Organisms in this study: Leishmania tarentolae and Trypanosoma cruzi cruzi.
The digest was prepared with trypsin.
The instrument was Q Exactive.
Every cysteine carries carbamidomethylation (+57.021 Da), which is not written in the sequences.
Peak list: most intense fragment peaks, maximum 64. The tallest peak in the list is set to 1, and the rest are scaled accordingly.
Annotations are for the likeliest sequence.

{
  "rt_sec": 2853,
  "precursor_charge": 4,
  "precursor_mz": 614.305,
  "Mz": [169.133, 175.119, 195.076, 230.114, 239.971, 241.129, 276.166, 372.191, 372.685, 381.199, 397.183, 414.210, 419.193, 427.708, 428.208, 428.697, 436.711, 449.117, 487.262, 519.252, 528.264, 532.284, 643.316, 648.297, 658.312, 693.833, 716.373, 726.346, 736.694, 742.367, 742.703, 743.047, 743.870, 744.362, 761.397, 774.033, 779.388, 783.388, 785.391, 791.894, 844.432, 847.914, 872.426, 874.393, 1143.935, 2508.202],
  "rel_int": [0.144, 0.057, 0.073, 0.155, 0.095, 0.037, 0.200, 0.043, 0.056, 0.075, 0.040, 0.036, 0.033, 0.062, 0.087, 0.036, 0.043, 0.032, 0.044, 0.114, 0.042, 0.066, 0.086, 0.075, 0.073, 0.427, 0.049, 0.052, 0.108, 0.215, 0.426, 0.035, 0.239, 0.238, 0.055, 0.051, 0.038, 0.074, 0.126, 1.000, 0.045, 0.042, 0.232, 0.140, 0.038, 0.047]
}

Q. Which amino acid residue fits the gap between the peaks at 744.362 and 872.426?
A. Taking the difference yields 128.064, in agreement with glutamine (Q), residue mass 128.059.

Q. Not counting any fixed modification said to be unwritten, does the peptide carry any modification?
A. No, none.

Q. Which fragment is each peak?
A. 175.119 (y1), 276.166 (y2), 519.252 (y4), 648.297 (y5), 874.393 (y7), 658.312 (y11^2), 693.833 (y12^2), 791.894 (y14^2), 528.264 (y14^3), 742.367 (y19^3), 230.114 (b2), 487.262 (b4), 744.362 (b6), 372.685 (b6^2), 872.426 (b7), 436.711 (b7^2), 428.697 (y7-H2O^2), 726.346 (b6-H2O), 427.708 (b7-H2O^2), 716.373 (a6), 844.432 (a7), 414.210 (internal RQE), 742.703 (y19^3 M+1)

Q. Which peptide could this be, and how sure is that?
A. TQTRQEQPVAGREVPEENETR [secure]

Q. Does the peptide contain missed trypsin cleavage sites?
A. Number missed: 2, directly after R4 and R12.

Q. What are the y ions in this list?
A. y1, y2, y4, y5, y7, y11, y12, y14 and y19.

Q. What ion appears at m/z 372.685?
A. What appears at m/z 372.685 is b6^2, namely the first 6 residues (TQTRQE), charge 2+.